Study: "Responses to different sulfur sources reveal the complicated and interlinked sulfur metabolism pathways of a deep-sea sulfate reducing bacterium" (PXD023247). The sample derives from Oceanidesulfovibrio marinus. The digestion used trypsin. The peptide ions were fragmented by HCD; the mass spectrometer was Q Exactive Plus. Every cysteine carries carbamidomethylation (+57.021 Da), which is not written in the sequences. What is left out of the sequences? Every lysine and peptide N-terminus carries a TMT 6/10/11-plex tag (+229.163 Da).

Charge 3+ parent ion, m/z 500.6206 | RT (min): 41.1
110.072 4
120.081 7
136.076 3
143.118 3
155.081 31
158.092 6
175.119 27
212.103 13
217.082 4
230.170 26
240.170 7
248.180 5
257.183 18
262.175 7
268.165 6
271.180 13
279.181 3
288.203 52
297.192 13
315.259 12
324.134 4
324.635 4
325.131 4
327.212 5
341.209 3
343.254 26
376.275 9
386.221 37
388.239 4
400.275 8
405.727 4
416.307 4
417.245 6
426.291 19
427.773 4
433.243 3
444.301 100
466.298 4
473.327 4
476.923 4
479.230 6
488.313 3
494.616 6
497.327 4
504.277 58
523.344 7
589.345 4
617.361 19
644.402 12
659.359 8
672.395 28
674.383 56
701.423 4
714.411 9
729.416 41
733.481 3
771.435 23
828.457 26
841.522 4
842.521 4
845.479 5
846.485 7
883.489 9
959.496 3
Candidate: LTPMGPGISELR - near certain
Elemental formula: C63[13C]4H115N16[15N]O19S
Calculated mass: 1498.8380 Da
Error: +1.3 ppm
Matched intensity: 78%
Cleavages seen: 11 of 11
Source protein: OmpA-like domain-containing protein (DQK91_12675, A0A6P1ZG84)
Order not fixed by the main ion series: none
Labelled peaks:
110.072 4 n/a
120.081 7 n/a
136.076 3 n/a
143.118 3 n/a
155.081 31 int GP
158.092 6 y1-NH3
175.119 27 y1
212.103 13 int GPG
217.082 4 int SE
230.170 26 intact tag
240.170 7 n/a
248.180 5 n/a
257.183 18 n/a
262.175 7 n/a
268.165 6 int PGI
271.180 13 y2-NH3
279.181 3 n/a
288.203 52 y2
297.192 13 n/a
315.259 12 a1
324.134 4 n/a
324.635 4 n/a
325.131 4 n/a
327.212 5 n/a
341.209 3 n/a
343.254 26 b1
376.275 9 n/a
386.221 37 y7²⁺
388.239 4 n/a
400.275 8 n/a
405.727 4 y8-H2O²⁺
416.307 4 a2
417.245 6 y3
426.291 19 b2-H2O
427.773 4 n/a
433.243 3 n/a
444.301 100 b2
466.298 4 n/a
473.327 4 n/a
476.923 4 n/a
479.230 6 n/a
488.313 3 n/a
494.616 6 precursor-H2O³⁺
497.327 4 n/a
504.277 58 y4
523.344 7 b3-H2O
589.345 4 n/a
617.361 19 y5
644.402 12 a4
659.359 8 n/a
672.395 28 b4
674.383 56 y6
701.423 4 a5
714.411 9 n/a
729.416 41 b5
733.481 3 n/a
771.435 23 y7
828.457 26 y8
841.522 4 n/a
842.521 4 n/a
845.479 5 n/a
846.485 7 n/a
883.489 9 b7
959.496 3 y9